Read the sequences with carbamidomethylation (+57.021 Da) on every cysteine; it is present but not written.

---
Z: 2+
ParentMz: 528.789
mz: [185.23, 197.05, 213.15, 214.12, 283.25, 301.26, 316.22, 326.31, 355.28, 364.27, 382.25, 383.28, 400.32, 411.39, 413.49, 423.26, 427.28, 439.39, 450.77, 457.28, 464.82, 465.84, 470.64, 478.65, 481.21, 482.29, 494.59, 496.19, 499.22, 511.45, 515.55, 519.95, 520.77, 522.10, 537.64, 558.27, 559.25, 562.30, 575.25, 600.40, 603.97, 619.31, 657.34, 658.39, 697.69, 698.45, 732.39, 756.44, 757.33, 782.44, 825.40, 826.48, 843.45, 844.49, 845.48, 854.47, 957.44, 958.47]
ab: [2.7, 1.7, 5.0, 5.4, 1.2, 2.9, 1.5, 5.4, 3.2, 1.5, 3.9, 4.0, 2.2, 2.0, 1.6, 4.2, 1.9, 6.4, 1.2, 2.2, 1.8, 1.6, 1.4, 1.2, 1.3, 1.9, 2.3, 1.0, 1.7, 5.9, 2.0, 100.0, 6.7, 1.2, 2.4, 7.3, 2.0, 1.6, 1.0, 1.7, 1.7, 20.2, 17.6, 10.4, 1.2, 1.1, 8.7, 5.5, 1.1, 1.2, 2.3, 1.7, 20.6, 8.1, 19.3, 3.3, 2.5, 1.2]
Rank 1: VNSVVTYFK
Estimated confidence: 99%
Formula: C50H77N11O14; Share of listed intensity explained: 57%; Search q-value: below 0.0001; Order not shown by the fragments: Y7-K9
Ion assignments:
457.28 y3 +YFK
558.27 y4 +T
657.34 y5 +V
756.44 y6 +V
843.45 y7 +S
957.44 y8 +N
214.12 b2 +VN
301.26 b3 +S
400.32 b4 +V
825.40 y7-H2O
382.25 b4-H2O
383.28 b4-NH3
519.95 prec-H2O++
559.25 y4 isotope
757.33 y6 isotope
844.49 y7 isotope
958.47 y8 isotope

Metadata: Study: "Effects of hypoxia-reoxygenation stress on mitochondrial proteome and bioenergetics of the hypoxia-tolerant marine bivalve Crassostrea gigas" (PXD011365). The sample under study is from Magallana gigas. Digestion enzyme: trypsin. Fragments were measured at unit resolution, so match them within 0.5 m/z.